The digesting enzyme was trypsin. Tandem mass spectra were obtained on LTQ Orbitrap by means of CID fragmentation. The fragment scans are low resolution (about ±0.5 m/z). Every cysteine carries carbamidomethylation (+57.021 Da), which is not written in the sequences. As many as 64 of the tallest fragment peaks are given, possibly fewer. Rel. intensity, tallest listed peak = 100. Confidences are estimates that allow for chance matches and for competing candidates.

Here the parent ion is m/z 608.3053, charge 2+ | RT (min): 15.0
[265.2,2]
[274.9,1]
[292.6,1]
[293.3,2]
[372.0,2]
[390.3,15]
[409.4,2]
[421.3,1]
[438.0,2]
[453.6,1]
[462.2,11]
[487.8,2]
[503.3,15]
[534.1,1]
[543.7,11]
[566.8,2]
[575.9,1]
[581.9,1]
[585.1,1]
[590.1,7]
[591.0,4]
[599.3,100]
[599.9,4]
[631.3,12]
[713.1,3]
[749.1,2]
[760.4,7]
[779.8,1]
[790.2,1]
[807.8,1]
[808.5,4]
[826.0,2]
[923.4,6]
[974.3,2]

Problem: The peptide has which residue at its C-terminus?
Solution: Arginine (R).

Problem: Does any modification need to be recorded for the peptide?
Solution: None.

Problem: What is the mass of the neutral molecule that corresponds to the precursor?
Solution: 1214.596 Da. Working: subtract the proton mass 1.00728 from the m/z, then multiply by 2.

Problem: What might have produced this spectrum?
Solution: EYYEKISQR (very strong)

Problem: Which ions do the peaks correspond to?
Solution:
mz,ion
265.2,a2
390.3,y3
462.2,y7++
503.3,y4
543.7,y8++
599.3,precursor-H2O++
631.3,y5
713.1,b5
760.4,y6
808.5,b6-H2O
923.4,y7

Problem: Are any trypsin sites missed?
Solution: Count: 1. Location: after K5.